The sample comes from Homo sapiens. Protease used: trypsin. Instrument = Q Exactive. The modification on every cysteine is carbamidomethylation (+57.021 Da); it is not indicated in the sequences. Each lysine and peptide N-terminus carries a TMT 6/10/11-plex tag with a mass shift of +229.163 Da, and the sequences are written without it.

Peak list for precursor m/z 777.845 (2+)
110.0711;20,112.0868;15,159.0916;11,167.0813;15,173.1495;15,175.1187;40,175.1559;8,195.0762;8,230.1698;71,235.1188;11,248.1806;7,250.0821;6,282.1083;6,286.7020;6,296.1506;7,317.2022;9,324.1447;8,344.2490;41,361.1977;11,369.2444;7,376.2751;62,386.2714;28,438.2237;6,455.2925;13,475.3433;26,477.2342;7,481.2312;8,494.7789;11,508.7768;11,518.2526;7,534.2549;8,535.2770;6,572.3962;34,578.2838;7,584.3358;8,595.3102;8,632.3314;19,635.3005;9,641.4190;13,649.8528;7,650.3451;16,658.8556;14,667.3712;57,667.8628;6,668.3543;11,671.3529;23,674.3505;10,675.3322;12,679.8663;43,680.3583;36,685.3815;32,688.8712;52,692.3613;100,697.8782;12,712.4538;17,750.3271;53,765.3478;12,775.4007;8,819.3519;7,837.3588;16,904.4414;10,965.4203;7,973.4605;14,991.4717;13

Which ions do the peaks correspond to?
y1 +R (175.1187) | y2 +W (361.1977) | y4 +PH (595.3102) | y5 +P (692.3613) | b1 +R (386.2714) | y3-NH3 (481.2312) | y4-NH3 (578.2838) | y5-NH3 (675.3322) | y6-H3PO4 (775.4007) | y7-H3PO4 (904.4414) | b2-H3PO4 (455.2925) | b3-H3PO4 (584.3358) | b4-H3PO4 (765.3478) | internal PPHW (518.2526) | imm H (110.0711) | imm R-NH3 (112.0868) | imm W (159.0916) | tag ion (230.1698)

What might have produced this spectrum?
* RS(+79.97)ET(+79.97)PPHWR, probability 99%

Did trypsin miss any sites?
The peptide has 1, after R1.

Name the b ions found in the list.
b1.

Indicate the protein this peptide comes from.
Peptidyl-prolyl cis-trans isomerase G (PPIG, Q13427), residues 355 to 363.